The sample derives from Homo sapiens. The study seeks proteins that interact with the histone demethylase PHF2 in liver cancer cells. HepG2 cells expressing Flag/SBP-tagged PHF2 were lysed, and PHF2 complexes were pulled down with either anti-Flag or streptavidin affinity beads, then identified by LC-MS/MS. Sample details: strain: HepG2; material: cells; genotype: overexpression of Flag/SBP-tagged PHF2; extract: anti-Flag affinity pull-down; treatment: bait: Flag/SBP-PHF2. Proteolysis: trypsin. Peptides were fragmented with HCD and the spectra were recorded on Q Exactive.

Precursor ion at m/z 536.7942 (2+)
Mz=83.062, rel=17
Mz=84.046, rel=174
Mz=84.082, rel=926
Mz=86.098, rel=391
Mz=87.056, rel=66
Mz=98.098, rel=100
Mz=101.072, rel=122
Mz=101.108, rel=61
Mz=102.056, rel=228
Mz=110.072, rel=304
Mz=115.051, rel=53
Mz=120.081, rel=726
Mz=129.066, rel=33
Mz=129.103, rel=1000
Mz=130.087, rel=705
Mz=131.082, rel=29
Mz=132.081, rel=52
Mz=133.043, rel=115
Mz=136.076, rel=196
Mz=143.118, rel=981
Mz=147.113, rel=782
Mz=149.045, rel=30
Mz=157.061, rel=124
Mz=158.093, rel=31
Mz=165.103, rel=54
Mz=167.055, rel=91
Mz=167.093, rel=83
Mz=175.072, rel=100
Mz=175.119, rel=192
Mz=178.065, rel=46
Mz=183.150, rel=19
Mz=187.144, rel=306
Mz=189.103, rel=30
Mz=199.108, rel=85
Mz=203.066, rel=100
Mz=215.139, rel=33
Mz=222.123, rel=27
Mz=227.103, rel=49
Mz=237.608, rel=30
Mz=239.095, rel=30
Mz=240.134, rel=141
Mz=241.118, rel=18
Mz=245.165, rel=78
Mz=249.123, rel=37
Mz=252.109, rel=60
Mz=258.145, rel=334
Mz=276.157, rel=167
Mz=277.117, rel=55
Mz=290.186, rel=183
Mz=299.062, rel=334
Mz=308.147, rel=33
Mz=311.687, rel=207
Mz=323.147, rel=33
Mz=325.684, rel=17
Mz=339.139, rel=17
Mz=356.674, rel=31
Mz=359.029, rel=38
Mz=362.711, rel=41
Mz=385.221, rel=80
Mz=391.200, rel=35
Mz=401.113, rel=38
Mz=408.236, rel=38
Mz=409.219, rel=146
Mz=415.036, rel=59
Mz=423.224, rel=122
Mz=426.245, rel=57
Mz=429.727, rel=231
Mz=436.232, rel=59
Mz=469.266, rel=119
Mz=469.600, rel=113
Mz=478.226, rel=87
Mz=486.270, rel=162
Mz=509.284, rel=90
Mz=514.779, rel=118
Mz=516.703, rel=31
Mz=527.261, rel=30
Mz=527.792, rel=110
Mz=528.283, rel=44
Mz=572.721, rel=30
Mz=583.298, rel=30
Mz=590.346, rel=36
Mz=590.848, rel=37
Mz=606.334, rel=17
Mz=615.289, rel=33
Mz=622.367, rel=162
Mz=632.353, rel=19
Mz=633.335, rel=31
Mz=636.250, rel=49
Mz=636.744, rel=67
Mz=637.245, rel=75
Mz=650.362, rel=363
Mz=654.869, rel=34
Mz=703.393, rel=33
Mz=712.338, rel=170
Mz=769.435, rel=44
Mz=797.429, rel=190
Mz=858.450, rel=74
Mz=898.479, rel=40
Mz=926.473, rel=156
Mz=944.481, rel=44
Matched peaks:
147.113  y1
276.157  y2
423.224  y3
858.450  y6
429.727  y6 2+
486.270  y7 2+
215.139  b2
409.219  b3
650.362  b5
325.684  b5 2+
797.429  b6
926.473  b7
129.103  y1-H2O
130.087  y1-NH3
258.145  y2-H2O
632.353  b5-H2O
633.335  b5-NH3
187.144  a2
622.367  a5
769.435  a6
898.479  a7
527.792  p-H2O 2+
528.283  p-NH3 2+
436.232  LH(cam)Q internal
583.298  H(cam)QIF internal
84.046  imm. E-H2O
84.082  imm. K-NH3
86.098  imm. L/I
101.072  imm. Q
101.108  imm. K
102.056  imm. E
110.072  imm. H
120.081  imm. F
Candidate: TLH(cam)QIFEK (strong)
Modified residues: carbamidomethylation on H3
Chemical formula: C49H77N13O14
Calculated monoisotopic mass: 1071.5713 Da
Precursor mass error: +2.4 ppm
Share of listed intensity explained: 60%
Backbone bonds with an ion: 6 of 7
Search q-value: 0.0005
Source protein: Kinesin-like protein KIF11 (KIF11, P52732)
Precursor neutral mass: 1071.574 Da